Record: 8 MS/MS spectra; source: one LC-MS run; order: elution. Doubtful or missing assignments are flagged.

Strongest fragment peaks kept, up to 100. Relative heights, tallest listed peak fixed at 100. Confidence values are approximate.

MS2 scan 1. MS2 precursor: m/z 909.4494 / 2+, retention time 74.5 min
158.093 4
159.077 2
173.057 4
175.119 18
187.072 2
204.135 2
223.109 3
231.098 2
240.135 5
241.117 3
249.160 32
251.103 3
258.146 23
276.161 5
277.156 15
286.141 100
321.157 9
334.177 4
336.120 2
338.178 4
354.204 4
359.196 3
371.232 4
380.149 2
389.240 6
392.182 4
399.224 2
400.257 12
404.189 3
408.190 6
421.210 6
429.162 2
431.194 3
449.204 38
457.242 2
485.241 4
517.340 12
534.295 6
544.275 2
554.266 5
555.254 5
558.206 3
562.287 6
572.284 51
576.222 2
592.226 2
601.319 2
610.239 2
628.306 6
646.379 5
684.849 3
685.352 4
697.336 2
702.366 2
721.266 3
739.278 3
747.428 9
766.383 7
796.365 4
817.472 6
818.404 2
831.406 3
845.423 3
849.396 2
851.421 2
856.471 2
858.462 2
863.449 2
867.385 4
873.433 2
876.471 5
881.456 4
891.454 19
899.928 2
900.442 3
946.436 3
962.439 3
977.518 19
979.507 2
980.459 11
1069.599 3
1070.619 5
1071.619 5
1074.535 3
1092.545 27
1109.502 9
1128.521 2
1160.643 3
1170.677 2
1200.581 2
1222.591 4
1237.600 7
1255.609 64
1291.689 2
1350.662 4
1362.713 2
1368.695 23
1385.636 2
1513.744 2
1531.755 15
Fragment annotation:
389.240: y3+
517.340: y4+
646.379: y5+
747.428: y6+
876.471: y7+
977.518: y8+
1092.545: y9+
1255.609: y10+
628.306: y10++
1368.695: y11+
684.849: y11++
1531.755: y12+
766.383: y12++
173.057: b2+
286.141: b3+
449.204: b4+
562.287: b5+
371.232: y3-H2O+
858.462: y7-H2O+
1074.535: y9-H2O+
1237.600: y10-H2O+
1513.744: y12-H2O+
431.194: b4-H2O+
544.275: b5-H2O+
258.146: a3+
421.210: a4+
534.295: a5+
900.442: parent-NH3++
231.098: int. TE
249.160: int. IY-CO
277.156: int. IY
334.177: int. GIY
359.196: int. TEK
380.149: int. YDT
392.182: int. IYD
685.352: y11++ iso1
Proposed peptide: DGIYIYDTETEKLEK as its M+1 isotope, firm, 99%

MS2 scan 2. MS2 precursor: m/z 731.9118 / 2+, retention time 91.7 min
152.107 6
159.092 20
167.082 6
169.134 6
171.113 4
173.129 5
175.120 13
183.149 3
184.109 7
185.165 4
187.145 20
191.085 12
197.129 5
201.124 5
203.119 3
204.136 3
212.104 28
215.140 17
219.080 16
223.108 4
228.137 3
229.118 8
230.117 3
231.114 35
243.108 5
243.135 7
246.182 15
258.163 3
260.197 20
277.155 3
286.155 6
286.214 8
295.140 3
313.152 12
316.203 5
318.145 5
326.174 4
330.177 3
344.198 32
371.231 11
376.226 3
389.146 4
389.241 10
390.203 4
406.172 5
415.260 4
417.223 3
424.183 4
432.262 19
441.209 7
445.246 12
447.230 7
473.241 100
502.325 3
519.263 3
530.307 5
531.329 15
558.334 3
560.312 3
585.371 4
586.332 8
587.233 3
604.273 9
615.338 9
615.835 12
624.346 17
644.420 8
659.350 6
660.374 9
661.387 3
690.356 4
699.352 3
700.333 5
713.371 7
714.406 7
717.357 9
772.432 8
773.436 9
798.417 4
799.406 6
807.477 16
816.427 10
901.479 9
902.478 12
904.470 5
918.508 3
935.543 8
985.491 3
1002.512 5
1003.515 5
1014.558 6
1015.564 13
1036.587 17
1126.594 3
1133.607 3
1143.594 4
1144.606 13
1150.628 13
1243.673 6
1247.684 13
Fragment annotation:
246.182: y2+
432.262: y3+
531.329: y4+
644.420: y5+
807.477: y6+
935.543: y7+
1036.587: y8+
1150.628: y9+
1247.684: y10+
624.346: y10++
215.140: b2+
918.508: y7-NH3+
1133.607: y9-NH3+
615.338: y10-H2O++
615.835: y10-NH3++
197.129: b2-H2O+
187.145: a2+
295.140: int. TPN-H2O
313.152: int. TPN
376.226: int. YIV
441.209: int. PNTQ
604.273: int. PNTQY
717.357: int. PNTQYI
159.092: W immonium
Proposed peptide: LTPNTQYIVWVK as its M+1 isotope, firm, 99%

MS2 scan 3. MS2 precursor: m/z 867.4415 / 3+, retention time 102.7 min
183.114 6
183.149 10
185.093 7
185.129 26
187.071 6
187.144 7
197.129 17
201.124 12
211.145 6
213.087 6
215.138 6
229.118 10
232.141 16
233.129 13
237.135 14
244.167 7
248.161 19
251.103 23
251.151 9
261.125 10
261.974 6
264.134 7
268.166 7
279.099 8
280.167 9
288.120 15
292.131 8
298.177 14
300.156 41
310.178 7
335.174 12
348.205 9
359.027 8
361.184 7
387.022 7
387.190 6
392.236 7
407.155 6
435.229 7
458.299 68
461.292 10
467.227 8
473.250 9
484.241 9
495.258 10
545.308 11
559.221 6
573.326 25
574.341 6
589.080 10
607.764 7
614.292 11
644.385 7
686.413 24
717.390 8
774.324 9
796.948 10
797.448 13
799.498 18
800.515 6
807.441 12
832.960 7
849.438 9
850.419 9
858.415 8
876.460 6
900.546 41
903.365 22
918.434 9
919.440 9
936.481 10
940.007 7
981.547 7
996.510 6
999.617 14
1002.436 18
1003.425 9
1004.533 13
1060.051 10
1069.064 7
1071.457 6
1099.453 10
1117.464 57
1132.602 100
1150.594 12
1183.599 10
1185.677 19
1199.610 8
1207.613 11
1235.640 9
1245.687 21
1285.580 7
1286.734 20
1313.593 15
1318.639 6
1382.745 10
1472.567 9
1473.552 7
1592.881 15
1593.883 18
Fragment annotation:
232.141: y2+
361.184: y3+
545.308: y5+
807.441: y7+
936.481: y8+
1132.602: y10+
1245.687: y11+
1382.745: y12+
1592.881: y14+
796.948: y14++
940.007: y17++
1004.533: y18++
1069.064: y19++
1150.594: y20++
185.129: b2+
300.156: b3+
1060.051: y19-H2O++
348.205: int. PLH
461.292: int. PLHL
797.448: y14++ iso1
1593.883: y14+ iso1
Proposed peptide: AIDYQ[Deamidated]ENTAPLHLPVEYVAIEGR as its M+1 isotope, fair, 80%; or AIDYQENTAPLHLPVEYVAIEGR as its M+2 isotope, speculative, 10%
Likely also present: VHTEFC[Carbamidomethyl]EVDPVTGEVTLIDPITK, charge 3, m/z 867.10; its peaks: b2+ 237.135, y2+ 248.161, y4+ 458.299, b4+ 467.227, y5+ 573.326, b5+ 614.292, y6+ 686.413, b6+ 774.324, y7+ 799.498, y8+ 900.546, b7+ 903.365, y9+ 999.617, b8+ 1002.436, b9+ 1117.464, y11+ 1185.677, b11+ 1313.593

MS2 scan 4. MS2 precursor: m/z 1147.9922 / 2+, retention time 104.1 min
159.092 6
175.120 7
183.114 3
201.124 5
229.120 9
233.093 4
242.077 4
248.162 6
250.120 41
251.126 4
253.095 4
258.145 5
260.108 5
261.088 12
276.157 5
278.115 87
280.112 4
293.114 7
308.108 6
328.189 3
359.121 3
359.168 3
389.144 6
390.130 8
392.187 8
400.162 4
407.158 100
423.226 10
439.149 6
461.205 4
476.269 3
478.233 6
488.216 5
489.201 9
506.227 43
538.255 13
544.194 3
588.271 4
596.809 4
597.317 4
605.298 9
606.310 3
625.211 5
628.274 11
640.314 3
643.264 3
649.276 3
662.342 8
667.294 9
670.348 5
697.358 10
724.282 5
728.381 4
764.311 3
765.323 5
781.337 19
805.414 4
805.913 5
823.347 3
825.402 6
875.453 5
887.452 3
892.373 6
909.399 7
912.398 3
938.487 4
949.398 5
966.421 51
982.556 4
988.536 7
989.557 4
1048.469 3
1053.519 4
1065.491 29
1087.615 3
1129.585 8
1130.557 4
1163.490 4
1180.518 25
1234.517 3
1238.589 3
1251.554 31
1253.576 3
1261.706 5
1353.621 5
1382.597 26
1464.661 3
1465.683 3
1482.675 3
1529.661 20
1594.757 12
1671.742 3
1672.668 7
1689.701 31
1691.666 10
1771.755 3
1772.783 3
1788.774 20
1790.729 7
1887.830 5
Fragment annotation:
276.157: y2+
423.226: y3+
538.255: y4+
667.294: y5+
781.337: y6+
909.399: y7+
966.421: y8+
1065.491: y9+
1180.518: y10+
1251.554: y11+
1382.597: y12+
1529.661: y13+
1689.701: y14+
1788.774: y15+
1887.830: y16+
278.115: b2+
407.158: b3+
506.227: b4+
605.298: b5+
765.323: b6+
912.398: b7+
258.145: y2-H2O+
764.311: y6-NH3+
892.373: y7-NH3+
949.398: y8-NH3+
1048.469: y9-NH3+
1163.490: y10-NH3+
1234.517: y11-NH3+
1672.668: y14-NH3+
1771.755: y15-NH3+
260.108: b2-H2O+
261.088: b2-NH3+
389.144: b3-H2O+
390.130: b3-NH3+
488.216: b4-H2O+
489.201: b4-NH3+
588.271: b5-NH3+
250.120: a2+
478.233: a4+
201.124: int. EV-CO
229.120: int. EV
280.112: int. C[Carbamidomethyl]F-CO
293.114: int. YE
308.108: int. C[Carbamidomethyl]F
328.189: int. EVV
359.121: int. NED
439.149: int. C[Carbamidomethyl]FM
Proposed peptide: NYEVVC[Carbamidomethyl]FMADVGQNEDFEK as its M+1 isotope, firm, 99%

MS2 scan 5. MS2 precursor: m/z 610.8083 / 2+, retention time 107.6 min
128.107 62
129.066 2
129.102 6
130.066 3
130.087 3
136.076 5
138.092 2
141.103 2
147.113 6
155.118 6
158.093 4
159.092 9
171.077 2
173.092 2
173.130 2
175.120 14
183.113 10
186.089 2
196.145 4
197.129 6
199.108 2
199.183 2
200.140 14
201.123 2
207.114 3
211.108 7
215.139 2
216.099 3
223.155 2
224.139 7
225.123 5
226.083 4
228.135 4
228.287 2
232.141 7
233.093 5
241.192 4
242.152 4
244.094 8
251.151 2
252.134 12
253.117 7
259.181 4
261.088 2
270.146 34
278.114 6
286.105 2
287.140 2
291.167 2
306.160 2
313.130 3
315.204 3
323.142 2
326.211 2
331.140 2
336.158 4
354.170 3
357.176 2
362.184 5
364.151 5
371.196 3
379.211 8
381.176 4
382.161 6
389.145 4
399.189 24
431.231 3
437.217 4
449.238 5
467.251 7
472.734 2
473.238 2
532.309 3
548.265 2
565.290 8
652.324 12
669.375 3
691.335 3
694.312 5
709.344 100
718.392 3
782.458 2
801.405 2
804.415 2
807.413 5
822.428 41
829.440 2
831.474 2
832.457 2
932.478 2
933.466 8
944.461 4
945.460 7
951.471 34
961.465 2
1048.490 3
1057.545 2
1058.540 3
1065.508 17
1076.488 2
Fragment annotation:
175.120: y1+
232.141: y2+
379.211: y3+
565.290: y4+
652.324: y5+
709.344: y6+
822.428: y7+
951.471: y8+
1065.508: y9+
270.146: b2+
399.189: b3+
158.093: y1-NH3+
362.184: y3-NH3+
548.265: y4-NH3+
691.335: y6-H2O+
804.415: y7-H2O+
933.466: y8-H2O+
1048.490: y9-NH3+
252.134: b2-H2O+
253.117: b2-NH3+
381.176: b3-H2O+
382.161: b3-NH3+
128.107: a1+
242.152: a2+
371.196: a3+
216.099: int. NE-CO
226.083: int. NE-H2O
244.094: int. NE
313.130: int. GSW-H2O
331.140: int. GSW
357.176: int. NEI
159.092: W immonium
Proposed peptide: [Acetyl]-LNEIGSWFGR, fair, 75%

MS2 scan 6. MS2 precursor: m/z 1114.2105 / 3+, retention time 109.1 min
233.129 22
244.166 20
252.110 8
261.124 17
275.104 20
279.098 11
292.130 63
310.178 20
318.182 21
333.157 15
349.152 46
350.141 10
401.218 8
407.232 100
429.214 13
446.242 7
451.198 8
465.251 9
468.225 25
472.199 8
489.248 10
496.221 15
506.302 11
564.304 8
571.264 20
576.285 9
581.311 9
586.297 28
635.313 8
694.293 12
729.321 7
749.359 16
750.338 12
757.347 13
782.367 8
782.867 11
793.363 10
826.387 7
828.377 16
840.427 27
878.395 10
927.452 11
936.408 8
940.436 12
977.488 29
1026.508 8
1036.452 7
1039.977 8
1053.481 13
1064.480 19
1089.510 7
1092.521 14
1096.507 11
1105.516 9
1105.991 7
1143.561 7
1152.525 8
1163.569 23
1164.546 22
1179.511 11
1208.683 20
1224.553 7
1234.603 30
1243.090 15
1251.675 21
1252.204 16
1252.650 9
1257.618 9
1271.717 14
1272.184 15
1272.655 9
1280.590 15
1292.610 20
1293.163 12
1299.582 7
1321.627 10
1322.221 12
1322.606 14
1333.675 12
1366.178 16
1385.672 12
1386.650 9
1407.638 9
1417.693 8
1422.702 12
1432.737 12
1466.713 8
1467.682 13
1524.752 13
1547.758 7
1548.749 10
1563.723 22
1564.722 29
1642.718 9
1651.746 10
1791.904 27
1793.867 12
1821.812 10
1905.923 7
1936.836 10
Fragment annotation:
310.178: y2+
407.232: y3+
506.302: y4+
840.427: y7+
977.488: y8+
489.248: y8++
1163.569: y9+
1234.603: y10+
1333.675: y11+
1432.737: y12+
1547.758: y13+
1791.904: y15+
1905.923: y16+
1243.090: y21++
1292.610: y22++
1366.178: y23++
1422.702: y24++
1524.752: y26++
292.130: b2+
349.152: b3+
496.221: b4+
1548.749: b13+
275.104: b2-NH3+
1280.590: b11-NH3+
468.225: a4+
318.182: int. GFL
333.157: int. QGF
446.242: int. QGFL
465.251: int. GFLF
472.199: int. HGNY
Proposed peptide: YQGFLFVAEQNHNPFDVVAWHGNYVPYK as its M+1 isotope, firm, 99%

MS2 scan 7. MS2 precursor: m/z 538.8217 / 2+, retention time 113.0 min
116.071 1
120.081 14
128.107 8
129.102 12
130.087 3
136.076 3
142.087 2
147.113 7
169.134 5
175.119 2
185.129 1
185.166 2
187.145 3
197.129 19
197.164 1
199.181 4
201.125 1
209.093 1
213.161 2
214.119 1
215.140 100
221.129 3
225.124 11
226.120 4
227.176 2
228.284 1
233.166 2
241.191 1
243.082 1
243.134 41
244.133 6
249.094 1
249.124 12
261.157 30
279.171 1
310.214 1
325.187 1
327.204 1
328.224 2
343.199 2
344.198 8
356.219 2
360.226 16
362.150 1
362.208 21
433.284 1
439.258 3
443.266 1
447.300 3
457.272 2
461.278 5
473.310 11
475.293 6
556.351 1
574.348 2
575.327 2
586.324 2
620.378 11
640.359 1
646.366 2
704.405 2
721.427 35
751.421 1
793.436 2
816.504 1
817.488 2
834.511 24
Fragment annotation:
147.113: y1+
261.157: y2+
360.226: y3+
473.310: y4+
620.378: y5+
721.427: y6+
834.511: y7+
243.134: b2+
356.219: b3+
129.102: y1-H2O+
130.087: y1-NH3+
244.133: y2-NH3+
343.199: y3-NH3+
704.405: y6-NH3+
816.504: y7-H2O+
817.488: y7-NH3+
225.124: b2-H2O+
439.258: b4-H2O+
586.324: b5-H2O+
215.140: a2+
328.224: a3+
185.166: int. LV-CO
199.181: int. LI-CO
213.161: int. LV
214.119: int. VN
221.129: int. TF-CO
227.176: int. LI
249.124: int. TF
327.204: int. LVN
344.198: int. ITF-H2O
362.208: int. ITF
461.278: int. TFLV
475.293: int. LITF
120.081: F immonium
Proposed peptide: [Acetyl]-SLITFLVNK, fair, 80%

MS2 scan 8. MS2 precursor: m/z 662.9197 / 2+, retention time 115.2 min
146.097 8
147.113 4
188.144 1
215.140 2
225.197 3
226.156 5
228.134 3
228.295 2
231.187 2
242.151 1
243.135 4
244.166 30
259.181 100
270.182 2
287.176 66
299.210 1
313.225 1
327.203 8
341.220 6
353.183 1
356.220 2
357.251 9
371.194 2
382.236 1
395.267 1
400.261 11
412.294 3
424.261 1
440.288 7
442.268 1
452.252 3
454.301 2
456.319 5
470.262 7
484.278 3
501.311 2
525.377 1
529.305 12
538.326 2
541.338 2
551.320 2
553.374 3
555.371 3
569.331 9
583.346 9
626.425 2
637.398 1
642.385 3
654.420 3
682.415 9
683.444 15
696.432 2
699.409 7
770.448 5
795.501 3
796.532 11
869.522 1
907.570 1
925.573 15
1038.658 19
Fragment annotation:
147.113: y1+
244.166: y2+
357.251: y3+
456.319: y4+
626.425: y6+
683.444: y7+
796.532: y8+
925.573: y9+
1038.658: y10+
287.176: b2+
400.261: b3+
529.305: b4+
642.385: b5+
699.409: b6+
770.448: b7+
869.522: b8+
226.156: y2-H2O+
907.570: y9-H2O+
146.097: a1+
259.181: a2+
501.311: a4+
215.140: int. IE-CO
228.134: int. GAV
242.151: int. LGA
243.135: int. IE
270.182: int. AVV
327.203: int. GAVV
341.220: int. LGAV
356.220: int. LIE
371.194: int. ELGA
Proposed peptide: [Delta:H(2)C(2)]-FLIELGAVVLPK, good, 85%

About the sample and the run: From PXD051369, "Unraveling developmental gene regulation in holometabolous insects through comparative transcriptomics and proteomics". Species: Bombyx mori. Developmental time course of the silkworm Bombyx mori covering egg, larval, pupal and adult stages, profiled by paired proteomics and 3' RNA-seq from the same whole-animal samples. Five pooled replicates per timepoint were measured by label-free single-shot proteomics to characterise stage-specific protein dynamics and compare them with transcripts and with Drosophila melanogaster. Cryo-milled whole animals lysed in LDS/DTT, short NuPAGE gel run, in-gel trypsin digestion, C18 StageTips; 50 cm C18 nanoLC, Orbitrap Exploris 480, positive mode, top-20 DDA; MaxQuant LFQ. Conditions of this sample: material: whole animal; time: pupa, day 3 post-pupation; stage: pupa. The proteins underwent trypsin digestion. MS2 spectra: HCD, acquired on Orbitrap Exploris 480.